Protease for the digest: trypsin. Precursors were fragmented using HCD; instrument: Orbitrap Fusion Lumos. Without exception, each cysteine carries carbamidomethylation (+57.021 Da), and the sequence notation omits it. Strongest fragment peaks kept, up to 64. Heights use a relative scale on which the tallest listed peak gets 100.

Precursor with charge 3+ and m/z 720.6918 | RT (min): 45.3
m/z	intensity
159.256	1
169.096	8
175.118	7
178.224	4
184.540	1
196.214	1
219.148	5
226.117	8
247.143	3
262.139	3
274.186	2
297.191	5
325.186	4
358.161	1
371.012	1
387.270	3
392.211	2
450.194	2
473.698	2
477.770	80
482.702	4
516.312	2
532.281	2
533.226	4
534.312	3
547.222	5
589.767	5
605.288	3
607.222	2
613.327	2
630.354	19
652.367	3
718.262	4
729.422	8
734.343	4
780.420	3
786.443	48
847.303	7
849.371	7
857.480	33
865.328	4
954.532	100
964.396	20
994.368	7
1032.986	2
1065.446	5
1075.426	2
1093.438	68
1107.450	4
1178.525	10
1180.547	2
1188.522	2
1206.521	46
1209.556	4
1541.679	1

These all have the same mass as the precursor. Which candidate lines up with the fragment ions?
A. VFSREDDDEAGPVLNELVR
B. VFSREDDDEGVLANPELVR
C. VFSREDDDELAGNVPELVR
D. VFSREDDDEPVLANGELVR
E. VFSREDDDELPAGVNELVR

(E)

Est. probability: 0.99
Ion assignments: 175.12 (y(1)), 274.19 (y(2)), 387.27 (y(3)), 516.31 (y(4)), 630.35 (y(5)), 729.42 (y(6)), 786.44 (y(7)), 857.48 (y(8)), 954.53 (y(9)), 477.77 (y(9)++), 534.31 (y(10)++), 247.14 (b(2)), 734.34 (b(6)), 849.37 (b(7)), 964.40 (b(8)), 482.70 (b(8)++), 1093.44 (b(9)), 547.22 (b(9)++), 1206.52 (b(10)), 613.33 (y(5)-NH3), 473.70 (b(8)-H2O++), 1075.43 (b(9)-H2O), 219.15 (a(2)), 1065.45 (a(9)), 1178.53 (a(10)), 169.10 (PA internal), 226.12 (PAG internal), 325.19 (PAGV internal), 358.16 (DEL internal)